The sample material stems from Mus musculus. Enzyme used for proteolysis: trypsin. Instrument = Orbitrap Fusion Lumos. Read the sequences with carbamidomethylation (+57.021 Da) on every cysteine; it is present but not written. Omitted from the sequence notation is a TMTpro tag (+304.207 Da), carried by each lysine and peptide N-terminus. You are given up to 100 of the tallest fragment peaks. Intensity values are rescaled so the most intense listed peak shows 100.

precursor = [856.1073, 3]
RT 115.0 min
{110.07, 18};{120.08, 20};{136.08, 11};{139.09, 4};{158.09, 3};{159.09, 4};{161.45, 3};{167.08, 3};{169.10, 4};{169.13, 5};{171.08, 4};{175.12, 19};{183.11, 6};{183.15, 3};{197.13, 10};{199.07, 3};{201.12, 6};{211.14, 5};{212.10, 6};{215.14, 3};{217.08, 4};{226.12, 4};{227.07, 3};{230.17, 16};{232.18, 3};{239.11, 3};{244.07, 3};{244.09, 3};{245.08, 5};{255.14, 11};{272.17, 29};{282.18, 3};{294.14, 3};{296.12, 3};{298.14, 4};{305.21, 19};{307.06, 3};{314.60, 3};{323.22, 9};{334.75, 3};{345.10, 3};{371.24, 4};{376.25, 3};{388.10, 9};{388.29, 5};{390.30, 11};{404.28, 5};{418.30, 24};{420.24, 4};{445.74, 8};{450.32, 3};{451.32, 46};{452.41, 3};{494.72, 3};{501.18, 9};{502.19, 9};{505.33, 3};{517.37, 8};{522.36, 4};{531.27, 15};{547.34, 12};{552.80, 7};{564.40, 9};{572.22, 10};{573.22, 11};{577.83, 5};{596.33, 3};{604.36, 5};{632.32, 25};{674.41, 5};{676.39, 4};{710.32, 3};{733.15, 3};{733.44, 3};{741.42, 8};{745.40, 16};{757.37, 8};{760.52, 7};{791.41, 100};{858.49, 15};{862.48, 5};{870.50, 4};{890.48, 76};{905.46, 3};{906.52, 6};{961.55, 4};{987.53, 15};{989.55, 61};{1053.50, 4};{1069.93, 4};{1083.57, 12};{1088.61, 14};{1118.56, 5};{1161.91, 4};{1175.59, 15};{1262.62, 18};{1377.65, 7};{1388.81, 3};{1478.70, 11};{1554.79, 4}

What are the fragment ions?
175.12 -> y1 +R, 272.17 -> y2 +P, 371.24 -> y3 +V, 531.27 -> y4 +C, 632.32 -> y5 +T, 745.40 -> y6 +L, 858.49 -> y7 +L, 987.53 -> y8 +E, 1118.56 -> y9 +M, 1175.59 -> y10 +G, 1262.62 -> y11 +S, 1377.65 -> y12 +D, 1478.70 -> y13 +T, 418.30 -> b1 +I, 547.34 -> b2 +E, 676.39 -> b3 +E, 791.41 -> b4 +D, 890.48 -> b5 +V, 989.55 -> b6 +V, 1088.61 -> b7 +V, 158.09 -> y1-NH3, 255.14 -> y2-NH3, 390.30 -> a1, 862.48 -> a5, 961.55 -> a6, 169.13 -> int. VP-CO, 183.11 -> int. VT-H2O, 197.13 -> int. VP, 199.07 -> int. TD-H2O, 201.12 -> int. VT, 215.14 -> int. LT, 217.08 -> int. TD, 227.07 -> int. ED-H2O, 245.08 -> int. ED, 305.21 -> whole tag

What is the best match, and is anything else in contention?
IEEDVVVTDSGMELLTCVPR
How sure: near certain
Lower-ranked matches: none close

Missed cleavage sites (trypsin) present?
No.

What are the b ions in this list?
b1, b2, b3, b4, b5, b6 and b7.

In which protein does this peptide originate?
Xaa-Pro dipeptidase (Pepd, Q11136), residues 451 to 470.

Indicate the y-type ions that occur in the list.
y1, y2, y3, y4, y5, y6, y7, y8, y9, y10, y11, y12 and y13.